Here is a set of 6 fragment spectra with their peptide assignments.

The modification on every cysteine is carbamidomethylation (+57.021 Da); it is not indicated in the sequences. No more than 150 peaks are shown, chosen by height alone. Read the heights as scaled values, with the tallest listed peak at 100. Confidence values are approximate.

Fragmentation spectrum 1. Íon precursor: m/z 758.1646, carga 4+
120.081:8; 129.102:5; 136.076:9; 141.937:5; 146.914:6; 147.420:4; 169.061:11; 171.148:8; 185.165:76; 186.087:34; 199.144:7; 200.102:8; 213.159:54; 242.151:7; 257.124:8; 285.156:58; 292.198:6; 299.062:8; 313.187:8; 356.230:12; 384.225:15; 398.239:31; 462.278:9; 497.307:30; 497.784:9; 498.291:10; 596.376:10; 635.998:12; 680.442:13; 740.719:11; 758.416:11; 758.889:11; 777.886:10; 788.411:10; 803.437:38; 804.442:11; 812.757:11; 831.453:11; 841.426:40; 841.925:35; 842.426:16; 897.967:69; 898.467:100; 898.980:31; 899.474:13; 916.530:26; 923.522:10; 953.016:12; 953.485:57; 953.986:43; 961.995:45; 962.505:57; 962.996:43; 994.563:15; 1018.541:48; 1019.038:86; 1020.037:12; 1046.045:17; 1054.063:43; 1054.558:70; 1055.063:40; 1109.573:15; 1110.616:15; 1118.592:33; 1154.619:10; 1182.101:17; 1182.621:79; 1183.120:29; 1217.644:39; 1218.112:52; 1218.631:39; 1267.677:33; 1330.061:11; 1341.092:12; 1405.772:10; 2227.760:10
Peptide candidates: {"LVGQVVAGAQALQLFESHAGHLGPQLFNK": "good"}
Calculated mass: 3028.6247 Da
Error: +1.5 ppm
Share of listed intensity explained: 73%
Cleavages seen: 13 of 28
Neutral mass: 3028.629 Da
Order not shown by the fragments: L1-V2, G3-Q4, G8-Q10, F15-A19, G20-H21, G23-K29
Fragment assignments:
898.47 → y16++ iso1
1019.04 → y18++ iso1
1182.62 → b24-NH3++
185.17 → a2+
1054.56 → y19++ iso1
897.97 → y16++
285.16 → int VGQ
962.51 → y17++ iso1
953.49 → y17-NH3++
213.16 → b2+
1018.54 → y18++
962.00 → y17++
1054.06 → y19++
953.99 → y17-NH3++ iso1
841.43 → y15++
1055.06 → y19++ iso2
1217.64 → y23++
803.44 → y7+
841.93 → y15++ iso1
186.09 → int GQ
398.24 → b4+
497.31 → b5+
1183.12 → b24-NH3++ iso1
916.53 → y8+
1182.10 → y22++
842.43 → y15++ iso2
1110.62 → y10+
384.23 → int VGQV
994.56 → b11+
1109.57 → y20-NH3++
804.44 → y7+ iso1
923.52 → b10+
788.41 → y22+++
596.38 → b6+
171.15 → int VV-CO
257.12 → int GAQ
200.10 → int AQ
313.19 → int QAL
120.08 → immonium F
242.15 → int LQ
199.14 → int VV
129.10 → y1-H2O+

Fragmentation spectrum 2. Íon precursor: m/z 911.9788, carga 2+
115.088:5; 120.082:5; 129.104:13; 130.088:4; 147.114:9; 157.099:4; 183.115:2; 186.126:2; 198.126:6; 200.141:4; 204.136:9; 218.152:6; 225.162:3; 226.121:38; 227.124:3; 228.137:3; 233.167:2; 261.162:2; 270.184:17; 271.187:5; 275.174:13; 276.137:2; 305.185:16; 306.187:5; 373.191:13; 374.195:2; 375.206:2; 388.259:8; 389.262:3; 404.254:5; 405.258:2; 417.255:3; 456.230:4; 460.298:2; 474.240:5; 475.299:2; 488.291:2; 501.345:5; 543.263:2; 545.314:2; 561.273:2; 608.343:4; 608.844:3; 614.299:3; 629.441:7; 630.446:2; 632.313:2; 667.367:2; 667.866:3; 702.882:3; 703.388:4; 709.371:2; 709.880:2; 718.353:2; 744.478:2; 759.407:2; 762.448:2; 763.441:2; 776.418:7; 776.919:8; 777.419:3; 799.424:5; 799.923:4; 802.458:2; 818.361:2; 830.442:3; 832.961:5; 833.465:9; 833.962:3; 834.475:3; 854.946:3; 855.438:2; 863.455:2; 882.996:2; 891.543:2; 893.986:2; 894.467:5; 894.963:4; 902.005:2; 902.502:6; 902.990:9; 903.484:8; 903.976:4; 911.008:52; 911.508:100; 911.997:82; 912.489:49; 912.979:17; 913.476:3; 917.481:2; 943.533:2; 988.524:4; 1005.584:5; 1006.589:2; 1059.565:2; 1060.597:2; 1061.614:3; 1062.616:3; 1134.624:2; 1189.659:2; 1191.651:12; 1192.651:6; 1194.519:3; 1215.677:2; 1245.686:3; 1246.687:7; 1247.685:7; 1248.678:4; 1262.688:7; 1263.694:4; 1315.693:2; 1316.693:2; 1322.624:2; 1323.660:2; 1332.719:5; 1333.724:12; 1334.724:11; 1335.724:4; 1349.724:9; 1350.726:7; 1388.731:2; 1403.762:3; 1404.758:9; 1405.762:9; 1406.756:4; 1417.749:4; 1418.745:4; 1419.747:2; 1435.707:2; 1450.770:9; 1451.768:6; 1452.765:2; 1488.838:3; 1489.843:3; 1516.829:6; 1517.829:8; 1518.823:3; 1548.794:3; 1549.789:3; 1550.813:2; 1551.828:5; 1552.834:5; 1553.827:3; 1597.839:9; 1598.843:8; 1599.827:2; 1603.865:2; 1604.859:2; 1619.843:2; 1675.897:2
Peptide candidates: {"PQFTSAGENFDKLLAGK": "firm"}
Calculated mass: 1821.9261 Da
Error: +9.3 ppm
Share of listed intensity explained: 29%
Cleavages seen: 15 of 16
Neutral mass: 1821.943 Da
Order not shown by the fragments: F10-D11
Fragment assignments:
226.12 → b2+
275.17 → y3+
373.19 → b3+
129.10 → y1-H2O+
1191.65 → y11+
1597.84 → y15+
204.14 → y2+
147.11 → y1+
1450.77 → y14+
1349.72 → y13+
1598.84 → y15+ iso1
388.26 → y4+
629.44 → y6+
1262.69 → y12+
1350.73 → y13+ iso1
1192.65 → y11+ iso1
198.13 → a2+
1451.77 → y14+ iso1
799.42 → y15++
474.24 → b4+
120.08 → immonium F
501.35 → y5+
1005.58 → y9+
456.23 → b4-H2O+
130.09 → y1-NH3+
1263.69 → y12+ iso1
799.92 → y15++ iso1
1194.52 → b11+
614.30 → b6-H2O+
1548.79 → b14+
854.95 → y16-NH3++
389.26 → y4+ iso1
227.12 → b2+ iso1
1549.79 → b14+ iso1
1134.62 → y10+
186.13 → y2-H2O+
1435.71 → b13+
374.20 → b3+ iso1
1006.59 → y9+ iso1
630.45 → y6+ iso1
632.31 → b6+
718.35 → b13++
891.54 → y8+
276.14 → int QF
543.26 → b5-H2O+
1452.77 → y14+ iso2
561.27 → b5+
863.46 → y16++
1322.62 → b12+

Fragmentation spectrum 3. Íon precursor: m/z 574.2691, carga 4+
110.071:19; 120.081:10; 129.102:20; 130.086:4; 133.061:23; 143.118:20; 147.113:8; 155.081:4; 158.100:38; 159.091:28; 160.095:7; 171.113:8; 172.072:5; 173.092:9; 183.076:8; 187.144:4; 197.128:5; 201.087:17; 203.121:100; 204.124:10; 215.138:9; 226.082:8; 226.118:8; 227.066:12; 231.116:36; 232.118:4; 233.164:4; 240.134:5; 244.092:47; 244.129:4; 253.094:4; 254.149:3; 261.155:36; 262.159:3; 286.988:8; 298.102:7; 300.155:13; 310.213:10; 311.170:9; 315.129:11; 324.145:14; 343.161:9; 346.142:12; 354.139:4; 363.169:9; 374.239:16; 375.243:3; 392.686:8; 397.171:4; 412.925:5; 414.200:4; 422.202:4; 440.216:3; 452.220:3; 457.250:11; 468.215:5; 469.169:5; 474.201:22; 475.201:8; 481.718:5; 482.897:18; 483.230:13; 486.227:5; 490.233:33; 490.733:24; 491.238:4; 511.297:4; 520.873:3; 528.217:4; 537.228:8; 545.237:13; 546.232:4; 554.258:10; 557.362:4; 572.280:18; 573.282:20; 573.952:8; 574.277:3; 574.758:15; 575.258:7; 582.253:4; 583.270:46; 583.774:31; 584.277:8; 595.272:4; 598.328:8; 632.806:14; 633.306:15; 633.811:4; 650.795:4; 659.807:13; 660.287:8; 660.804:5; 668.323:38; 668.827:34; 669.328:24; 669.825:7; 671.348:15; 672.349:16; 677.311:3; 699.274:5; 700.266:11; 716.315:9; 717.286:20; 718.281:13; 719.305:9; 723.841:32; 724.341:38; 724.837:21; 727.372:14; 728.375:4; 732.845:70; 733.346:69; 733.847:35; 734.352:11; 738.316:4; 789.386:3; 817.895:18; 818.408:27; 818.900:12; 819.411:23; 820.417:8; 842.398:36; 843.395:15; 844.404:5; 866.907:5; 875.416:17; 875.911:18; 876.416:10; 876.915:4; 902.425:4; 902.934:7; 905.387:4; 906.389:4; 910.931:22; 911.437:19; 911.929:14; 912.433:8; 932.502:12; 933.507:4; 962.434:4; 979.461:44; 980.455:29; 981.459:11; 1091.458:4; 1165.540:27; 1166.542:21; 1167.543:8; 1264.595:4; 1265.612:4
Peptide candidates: {"MVDQAN(deam)GIEAVWHDESHLNK": "firm"}
Calculated mass: 2293.0433 Da
Error: +1.7 ppm
Share of listed intensity explained: 72%
Cleavages seen: 18 of 19
Neutral mass: 2293.047 Da
Order not shown by the fragments: M1-V2
Fragment assignments:
203.12 → a2+
732.85 → y12++
733.35 → y12++ iso1
244.09 → int DQ
583.27 → y9++
979.46 → y8+
724.34 → y12-H2O++ iso1
668.32 → y11++
261.16 → y2+
231.12 → b2+
842.40 → y7+
733.85 → y12++ iso2
668.83 → y11++ iso1
490.23 → y8++
723.84 → y12-H2O++
583.77 → y9++ iso1
980.46 → y8+ iso1
159.09 → immonium W
1165.54 → y9+
490.73 → y8++ iso1
669.33 → y11++ iso2
474.20 → b4+
910.93 → y16++
1166.54 → y9+ iso1
724.84 → y12-H2O++ iso2
717.29 → b7+
129.10 → y1-H2O+
143.12 → int GI-CO
110.07 → immonium H
911.44 → y16++ iso1
875.91 → y15++ iso1
817.90 → y14++
201.09 → int EA
875.42 → y15++
374.24 → y3+
843.40 → y7+ iso1
633.31 → y10++ iso1
324.15 → int WH
632.81 → y10++
727.37 → y6+
659.81 → y11-NH3++
300.16 → int GIE
545.24 → b5+
346.14 → b3+
700.27 → b7-NH3+
981.46 → y8+ iso2
734.35 → y12++ iso3
315.13 → int DQA
204.12 → a2+ iso1
876.42 → y15++ iso2
343.16 → int VDQ
173.09 → int EA-CO
147.11 → y1+
183.08 → int EA-H2O
598.33 → y5+
1167.54 → y9+ iso2
475.20 → b4+ iso1
171.11 → int GI
584.28 → y9++ iso2
669.83 → y11++ iso3
902.93 → y16-NH3++ iso1
160.10 → immonium W iso1
699.27 → b7-H2O+
844.40 → y7+ iso2
481.72 → y8-NH3++
469.17 → int HDES
633.81 → y10++ iso2
244.13 → y2-NH3+
962.43 → y8-NH3+
511.30 → y4+
1264.60 → y10+
414.20 → int VDQA
728.38 → y6+ iso1
354.14 → int ESH
902.43 → y16-NH3++
422.20 → y10+++
232.12 → b2+ iso1
253.09 → int HD
491.24 → y8++ iso2
130.09 → y1-NH3+
876.92 → y15++ iso3
375.24 → y3+ iso1
789.39 → y13++
262.16 → y2+ iso1

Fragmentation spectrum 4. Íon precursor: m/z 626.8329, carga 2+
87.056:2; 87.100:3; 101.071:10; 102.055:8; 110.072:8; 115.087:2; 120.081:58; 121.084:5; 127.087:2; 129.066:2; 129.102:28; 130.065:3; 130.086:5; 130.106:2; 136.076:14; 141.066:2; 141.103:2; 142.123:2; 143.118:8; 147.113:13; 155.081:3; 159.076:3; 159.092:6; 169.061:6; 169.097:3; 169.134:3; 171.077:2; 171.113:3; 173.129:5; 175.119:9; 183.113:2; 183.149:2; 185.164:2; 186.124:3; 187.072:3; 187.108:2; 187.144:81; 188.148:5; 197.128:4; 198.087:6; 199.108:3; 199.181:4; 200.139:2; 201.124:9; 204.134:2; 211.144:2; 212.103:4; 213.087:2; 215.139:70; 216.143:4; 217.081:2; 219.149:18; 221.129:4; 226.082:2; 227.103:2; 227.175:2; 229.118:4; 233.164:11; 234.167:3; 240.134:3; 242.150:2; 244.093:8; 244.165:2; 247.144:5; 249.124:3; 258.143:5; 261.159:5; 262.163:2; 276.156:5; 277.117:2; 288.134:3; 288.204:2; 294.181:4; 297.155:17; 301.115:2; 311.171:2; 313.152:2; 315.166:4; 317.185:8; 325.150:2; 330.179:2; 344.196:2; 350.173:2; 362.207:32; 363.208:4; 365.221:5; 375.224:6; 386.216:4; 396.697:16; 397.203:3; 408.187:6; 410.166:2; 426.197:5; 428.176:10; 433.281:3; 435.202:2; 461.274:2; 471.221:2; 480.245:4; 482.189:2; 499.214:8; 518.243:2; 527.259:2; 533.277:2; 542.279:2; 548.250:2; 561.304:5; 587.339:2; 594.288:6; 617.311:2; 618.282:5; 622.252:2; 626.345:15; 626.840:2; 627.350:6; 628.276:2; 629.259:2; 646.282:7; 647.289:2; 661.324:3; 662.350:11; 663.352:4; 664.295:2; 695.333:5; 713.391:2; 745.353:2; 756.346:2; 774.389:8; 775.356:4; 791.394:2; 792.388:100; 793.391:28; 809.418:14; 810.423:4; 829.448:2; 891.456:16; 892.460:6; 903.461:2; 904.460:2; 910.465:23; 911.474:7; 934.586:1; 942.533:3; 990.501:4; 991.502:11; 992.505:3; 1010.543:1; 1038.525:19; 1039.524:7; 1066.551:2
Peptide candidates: {"TLFVPTNDAFK": "firm"}
Calculated mass: 1251.6499 Da
Error: +1.0 ppm
Share of listed intensity explained: 60%
Cleavages seen: 9 of 10
Neutral mass: 1251.651 Da
Order not shown by the fragments: T1-L2
Fragment assignments:
792.39 → y7+
187.14 → a2+
215.14 → b2+
120.08 → immonium F
362.21 → b3+
793.39 → y7+ iso1
129.10 → y1-H2O+
1038.53 → y9+
219.15 → int FV-CO
891.46 → y8+
396.70 → y7++
147.11 → y1+
233.16 → int LF-CO
428.18 → int PTND
499.21 → int PTNDA
1039.52 → y9+ iso1
646.28 → int PTNDAF
892.46 → y8+ iso1
594.29 → y5+
695.33 → y6+
261.16 → int LF
130.09 → y1-NH3+
188.15 → a2+ iso1
247.14 → int FV
365.22 → y3+
121.08 → immonium F iso1
363.21 → b3+ iso1
197.13 → b2-H2O+
480.25 → y4+
216.14 → b2+ iso1
775.36 → y7-NH3+
294.18 → y2+
187.07 → int DA
234.17 → int LF-CO iso1
171.11 → int PT-CO
397.20 → y7++ iso1
199.11 → int PT
159.08 → int DA-CO
433.28 → a4+
87.06 → immonium N
344.20 → b3-H2O+
313.15 → int PTN
461.27 → b4+
301.12 → int NDA
647.29 → int PTNDAF iso1
130.11 → y1-H2O+ iso1
262.16 → int LF iso1

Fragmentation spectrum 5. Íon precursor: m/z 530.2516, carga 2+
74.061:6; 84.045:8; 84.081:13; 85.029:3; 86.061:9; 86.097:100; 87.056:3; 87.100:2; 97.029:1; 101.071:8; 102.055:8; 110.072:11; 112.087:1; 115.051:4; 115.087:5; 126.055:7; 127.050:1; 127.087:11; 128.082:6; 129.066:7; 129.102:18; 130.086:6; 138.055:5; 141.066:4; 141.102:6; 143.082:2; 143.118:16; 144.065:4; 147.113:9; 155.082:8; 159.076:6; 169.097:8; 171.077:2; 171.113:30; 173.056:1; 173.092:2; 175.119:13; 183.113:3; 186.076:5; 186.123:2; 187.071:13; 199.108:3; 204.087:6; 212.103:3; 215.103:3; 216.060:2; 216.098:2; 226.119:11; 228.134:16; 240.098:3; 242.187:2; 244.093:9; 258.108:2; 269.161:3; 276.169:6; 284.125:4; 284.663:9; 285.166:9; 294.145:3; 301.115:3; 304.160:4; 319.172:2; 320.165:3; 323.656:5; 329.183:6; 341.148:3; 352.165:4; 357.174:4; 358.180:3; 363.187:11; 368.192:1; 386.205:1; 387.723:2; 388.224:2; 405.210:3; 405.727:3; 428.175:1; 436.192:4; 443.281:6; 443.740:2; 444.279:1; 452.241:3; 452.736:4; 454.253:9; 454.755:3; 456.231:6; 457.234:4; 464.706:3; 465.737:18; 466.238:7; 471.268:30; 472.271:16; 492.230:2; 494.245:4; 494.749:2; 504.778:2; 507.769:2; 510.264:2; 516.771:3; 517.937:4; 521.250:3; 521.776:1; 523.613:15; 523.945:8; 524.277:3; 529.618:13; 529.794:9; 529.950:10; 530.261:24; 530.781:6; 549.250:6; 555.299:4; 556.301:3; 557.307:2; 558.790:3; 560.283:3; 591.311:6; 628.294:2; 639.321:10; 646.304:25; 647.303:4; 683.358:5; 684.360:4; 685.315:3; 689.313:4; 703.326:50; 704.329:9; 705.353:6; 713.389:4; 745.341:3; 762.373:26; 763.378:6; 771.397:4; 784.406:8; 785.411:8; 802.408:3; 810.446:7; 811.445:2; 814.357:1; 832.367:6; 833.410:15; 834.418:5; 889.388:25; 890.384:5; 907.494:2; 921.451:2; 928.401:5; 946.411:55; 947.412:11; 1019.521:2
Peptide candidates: {"LGGEGPGESEK": "firm"}
Calculated mass: 1058.4880 Da
Error: +0.6 ppm
Share of listed intensity explained: 48%
Cleavages seen: 9 of 10
Neutral mass: 1058.489 Da
Order not shown by the fragments: S9-E10
Fragment assignments:
86.10 → immonium L/I
946.41 → y10+
703.33 → y7+
171.11 → b2+
646.30 → y6+
889.39 → y9+
129.10 → y1-H2O+
143.12 → a2+
228.13 → b3+
187.07 → int GE
84.08 → immonium K-NH3
127.09 → int GP-CO
363.19 → y3+
947.41 → y10+ iso1
147.11 → y1+
704.33 → y7+ iso1
244.09 → int GGE
84.05 → immonium E-H2O
155.08 → int GP
102.06 → immonium E
159.08 → int GE-CO
832.37 → y8+
329.18 → a4+
130.09 → y1-NH3+
549.25 → y5+
928.40 → y10-H2O+
323.66 → y6++
890.38 → y9+ iso1
436.19 → y9-H2O++
284.13 → int EGP
357.17 → b4+
115.05 → int GG
352.17 → y7++
647.30 → y6+ iso1
685.32 → y7-H2O+
87.06 → int GG-CO
521.25 → precursor-H2O++
464.71 → y10-H2O++
341.15 → int GEGP
212.10 → int GPG
301.12 → int GGEG
492.23 → y4+
628.29 → y6-H2O+
87.10 → immonium L/I iso1
814.36 → y8-H2O+

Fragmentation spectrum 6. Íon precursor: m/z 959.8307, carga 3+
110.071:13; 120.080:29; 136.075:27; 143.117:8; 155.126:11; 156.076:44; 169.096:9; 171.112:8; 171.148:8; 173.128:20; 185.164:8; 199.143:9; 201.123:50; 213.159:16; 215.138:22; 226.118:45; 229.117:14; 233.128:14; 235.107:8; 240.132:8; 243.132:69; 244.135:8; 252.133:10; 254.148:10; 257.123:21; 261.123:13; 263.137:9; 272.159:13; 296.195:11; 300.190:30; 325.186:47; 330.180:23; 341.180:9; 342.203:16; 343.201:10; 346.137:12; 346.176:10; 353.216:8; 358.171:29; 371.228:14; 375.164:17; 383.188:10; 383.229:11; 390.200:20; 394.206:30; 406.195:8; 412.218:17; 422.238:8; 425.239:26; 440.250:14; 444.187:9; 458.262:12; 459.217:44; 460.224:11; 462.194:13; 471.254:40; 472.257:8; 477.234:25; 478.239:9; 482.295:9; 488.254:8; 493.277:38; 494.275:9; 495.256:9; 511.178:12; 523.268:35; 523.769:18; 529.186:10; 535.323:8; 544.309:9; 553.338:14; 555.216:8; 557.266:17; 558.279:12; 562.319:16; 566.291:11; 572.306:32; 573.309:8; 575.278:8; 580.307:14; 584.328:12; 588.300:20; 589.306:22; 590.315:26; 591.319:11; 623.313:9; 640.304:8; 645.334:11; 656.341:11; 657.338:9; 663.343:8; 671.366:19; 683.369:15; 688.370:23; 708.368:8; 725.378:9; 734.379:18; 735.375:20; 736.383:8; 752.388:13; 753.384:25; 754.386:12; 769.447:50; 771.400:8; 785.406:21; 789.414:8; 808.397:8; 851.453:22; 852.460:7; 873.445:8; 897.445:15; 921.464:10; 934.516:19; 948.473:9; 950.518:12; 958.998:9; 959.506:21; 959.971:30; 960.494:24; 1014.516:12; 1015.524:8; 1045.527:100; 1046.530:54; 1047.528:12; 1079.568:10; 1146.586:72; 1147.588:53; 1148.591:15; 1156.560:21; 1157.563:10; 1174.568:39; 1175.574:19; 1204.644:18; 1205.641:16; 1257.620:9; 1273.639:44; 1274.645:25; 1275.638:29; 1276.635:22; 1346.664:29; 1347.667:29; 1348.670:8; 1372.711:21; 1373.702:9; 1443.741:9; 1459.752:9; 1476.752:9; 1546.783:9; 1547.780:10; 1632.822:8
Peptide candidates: {"LEFSIYPAPQVSTAVVEPYNSILTTH selected as M+1": "good"}
Calculated mass: 2875.4644 Da
Share of listed intensity explained: 62%
Cleavages seen: 19 of 25
Neutral mass: 2876.470 Da (M+1 peak)
Order not shown by the fragments: L1-E2, P7-A8, P9-Q10, V11-T13, S21-I22
Fragment assignments:
1045.53 → y9+
1146.59 → b10+
243.13 → b2+
1046.53 → y9+ iso1
1147.59 → b10+ iso1
201.12 → int SI
325.19 → int PQV
226.12 → int PQ
459.22 → b4-H2O+
156.08 → y1+
1273.64 → y11+
471.25 → y4+
1174.57 → y10+
493.28 → int PAPQV
523.27 → y9++
572.31 → b5-H2O+
394.21 → int PAPQ
1275.64 → y11+ iso2
120.08 → immonium F
358.17 → y3+
136.08 → immonium Y
425.24 → int VVEP
590.32 → b5+
477.23 → b4+
753.38 → b6+
1274.65 → y11+ iso1
1276.64 → y11+ iso3
215.14 → a2+
785.41 → y7+
1156.56 → y10-H2O+
257.12 → y2+
1372.71 → y12+
173.13 → int SI-CO
390.20 → b3+
735.38 → b6-H2O+
1175.57 → y10+ iso1
671.37 → y6+
523.77 → y9++ iso1
412.22 → int PQVS
375.16 → int PYN
562.32 → a5+
1148.59 → b10+ iso2
233.13 → int YP-CO
580.31 → int PAPQVS
371.23 → int TAVV
229.12 → int VE
261.12 → int YP
462.19 → int PYNS
110.07 → immonium H
272.16 → int TAV
1047.53 → y9+ iso2
754.39 → b6+ iso1
460.22 → b4-H2O+ iso1
591.32 → b5+ iso1
1157.56 → y10-H2O+ iso1
921.46 → b8+
254.15 → int TAV-H2O
199.14 → int VV
169.10 → int PA
478.24 → b4+ iso1
948.47 → y8+
1443.74 → y13+
171.11 → int AV
171.15 → int VV-CO
736.38 → b6-H2O+ iso1
143.12 → int AV-CO
472.26 → y4+ iso1
573.31 → b5-H2O+ iso1
235.11 → int FS
244.14 → b2+ iso1
575.28 → int PYNSI

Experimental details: The sample was obtained from Homo sapiens. For these spectra the fragmentation method was HCD.